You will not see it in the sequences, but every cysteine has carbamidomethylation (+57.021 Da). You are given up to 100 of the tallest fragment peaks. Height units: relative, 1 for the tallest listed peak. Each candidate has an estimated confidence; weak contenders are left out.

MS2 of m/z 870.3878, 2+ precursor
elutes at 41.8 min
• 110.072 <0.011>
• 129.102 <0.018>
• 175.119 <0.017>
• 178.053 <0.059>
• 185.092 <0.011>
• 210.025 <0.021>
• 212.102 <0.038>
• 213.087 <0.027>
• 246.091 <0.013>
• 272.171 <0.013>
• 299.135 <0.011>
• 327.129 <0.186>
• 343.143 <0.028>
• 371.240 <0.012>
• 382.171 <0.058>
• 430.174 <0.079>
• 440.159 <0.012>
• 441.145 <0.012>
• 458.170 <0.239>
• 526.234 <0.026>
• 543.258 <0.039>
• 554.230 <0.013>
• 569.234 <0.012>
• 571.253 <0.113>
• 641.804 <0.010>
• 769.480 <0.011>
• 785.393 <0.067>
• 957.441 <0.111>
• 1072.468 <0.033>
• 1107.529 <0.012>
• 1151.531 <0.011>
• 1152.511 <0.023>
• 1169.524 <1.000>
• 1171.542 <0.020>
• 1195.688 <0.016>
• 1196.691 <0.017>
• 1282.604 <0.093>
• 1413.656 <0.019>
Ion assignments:
175.119  y1 +R
785.393  y6
957.441  y8 +GD
1072.468  y9 +D
1169.524  y10 +P
1282.604  y11 +I
641.804  y11++
1413.656  y12 +M
213.087  b2 +DP
327.129  b3 +N
458.170  b4 +M
571.253  b5 +I
440.159  b4-H2O
441.145  b4-NH3
554.230  b5-NH3
185.092  a2
299.135  a3
430.174  a4
543.258  a5
212.102  int. PN
246.091  int. NM
343.143  int. PNM
Top hit: DPNMIPDGDFNSYVR [almost certain, 99%]
Modified residues: none
Elemental formula: C75H110N20O26S
Precursor error: -0.6 ppm
Intensity explained: 86%
Bonds covered: 8 of 14
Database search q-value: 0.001

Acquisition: Sample organism: Homo sapiens. No protease was added before measurement. Instrument: Q Exactive.